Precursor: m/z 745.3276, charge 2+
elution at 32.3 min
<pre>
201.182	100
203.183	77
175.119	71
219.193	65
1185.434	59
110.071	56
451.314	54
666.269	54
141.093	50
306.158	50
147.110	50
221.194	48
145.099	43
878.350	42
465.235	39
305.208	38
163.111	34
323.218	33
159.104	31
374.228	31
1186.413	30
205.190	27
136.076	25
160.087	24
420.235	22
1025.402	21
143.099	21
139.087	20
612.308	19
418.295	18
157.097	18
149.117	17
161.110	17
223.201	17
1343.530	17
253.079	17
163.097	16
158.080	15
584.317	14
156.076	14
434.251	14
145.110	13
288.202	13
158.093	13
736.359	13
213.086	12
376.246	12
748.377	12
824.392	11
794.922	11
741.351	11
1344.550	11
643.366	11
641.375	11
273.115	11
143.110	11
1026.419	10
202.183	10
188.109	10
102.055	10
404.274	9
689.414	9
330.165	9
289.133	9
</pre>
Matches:
1) [+304.2054]-C[+57.0215]FPDC[+57.0215]AEMR	near certain
Monoisotopic mass: 1488.6466 Da | Error: -4.0 ppm | Explained intensity: 21% | Precursor neutral mass: 1488.641 Da | Peptide ends: one end was not made by the enzyme
Ions assigned:
<pre>
201.182	100 <?>
203.183	77 <?>
175.119	71 <y1>
219.193	65 <?>
1185.434	59 <?>
110.071	56 <?>
451.314	54 <?>
666.269	54 <y5>
141.093	50 <?>
306.158	50 <y2>
147.110	50 <?>
221.194	48 <?>
145.099	43 <?>
878.350	42 <y7>
465.235	39 <b1>
305.208	38 <?>
163.111	34 <?>
323.218	33 <?>
159.104	31 <?>
374.228	31 <?>
1186.413	30 <?>
205.190	27 <?>
136.076	25 <?>
160.087	24 <?>
420.235	22 <?>
1025.402	21 <y8>
143.099	21 <?>
139.087	20 <?>
612.308	19 <b2>
418.295	18 <?>
157.097	18 <?>
149.117	17 <?>
161.110	17 <?>
223.201	17 <?>
1343.530	17 <?>
253.079	17 <?>
163.097	16 <?>
158.080	15 <?>
584.317	14 <a2>
156.076	14 <?>
434.251	14 <?>
145.110	13 <?>
288.202	13 <?>
158.093	13 <y1-NH3>
736.359	13 <?>
213.086	12 <?>
376.246	12 <?>
748.377	12 <?>
824.392	11 <b4>
794.922	11 <?>
741.351	11 <?>
1344.550	11 <?>
643.366	11 <?>
641.375	11 <?>
273.115	11 <?>
143.110	11 <?>
1026.419	10 <?>
202.183	10 <?>
188.109	10 <?>
102.055	10 <immonium E>
404.274	9 <?>
689.414	9 <?>
330.165	9 <?>
289.133	9 <y2-NH3>
</pre>

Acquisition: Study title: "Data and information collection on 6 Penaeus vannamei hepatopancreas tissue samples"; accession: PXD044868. The sample material stems from Penaeus vannamei. Sample conditions: material: hepatopancreas; treatment: white spot syndrome virus infection; time: 12 h post infection. Protease used: trypsin. The data come from Q Exactive HF.